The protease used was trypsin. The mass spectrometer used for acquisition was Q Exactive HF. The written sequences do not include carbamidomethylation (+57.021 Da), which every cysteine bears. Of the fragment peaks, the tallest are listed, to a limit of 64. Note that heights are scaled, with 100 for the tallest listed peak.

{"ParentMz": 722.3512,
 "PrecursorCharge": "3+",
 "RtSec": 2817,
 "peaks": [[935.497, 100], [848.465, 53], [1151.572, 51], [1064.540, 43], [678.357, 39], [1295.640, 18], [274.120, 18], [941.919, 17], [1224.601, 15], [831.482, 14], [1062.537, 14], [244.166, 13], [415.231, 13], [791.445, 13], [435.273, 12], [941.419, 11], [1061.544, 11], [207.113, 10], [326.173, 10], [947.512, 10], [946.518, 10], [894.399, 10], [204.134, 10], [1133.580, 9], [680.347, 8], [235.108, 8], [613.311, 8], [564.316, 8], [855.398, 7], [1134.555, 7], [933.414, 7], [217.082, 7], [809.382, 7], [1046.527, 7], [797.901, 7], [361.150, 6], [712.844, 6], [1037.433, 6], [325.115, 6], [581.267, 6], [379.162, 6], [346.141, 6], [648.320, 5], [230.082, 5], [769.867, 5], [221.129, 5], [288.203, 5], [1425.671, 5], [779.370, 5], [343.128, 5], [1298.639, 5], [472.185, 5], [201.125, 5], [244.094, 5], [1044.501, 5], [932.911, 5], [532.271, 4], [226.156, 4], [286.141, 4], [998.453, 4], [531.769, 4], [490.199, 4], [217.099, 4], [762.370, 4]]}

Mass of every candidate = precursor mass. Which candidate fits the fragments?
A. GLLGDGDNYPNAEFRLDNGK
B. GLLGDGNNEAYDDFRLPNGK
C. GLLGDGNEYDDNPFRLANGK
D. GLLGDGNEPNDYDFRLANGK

Candidate B: GLLGDGNNEAYDDFRLPNGK.

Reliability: 99%
Matched peaks: y2 = 204.134 | y4 = 415.231 | y11(2+) = 648.320 | y12(2+) = 712.844 | y13(2+) = 769.867 | y7 = 831.482 | y15(2+) = 855.398 | y17-NH3(2+) = 932.911 | y17-NH3(2+) isotope = 933.414 | y8 = 946.518 | y9-NH3 = 1044.501 | y9 = 1061.544 | y10 = 1224.601 | y11 = 1295.640
Probable second peptide in the scan: GSFSESGINEFLR (2+, m/z 721.85): y2 = 288.203 | b4 = 379.162 | y3 = 435.273 | y4 = 564.316 | y5 = 678.357 | y6 = 791.445 | y7 = 848.465 | y8 = 935.497 | y9 = 1064.540 | y10 = 1151.572 | y11 = 1298.639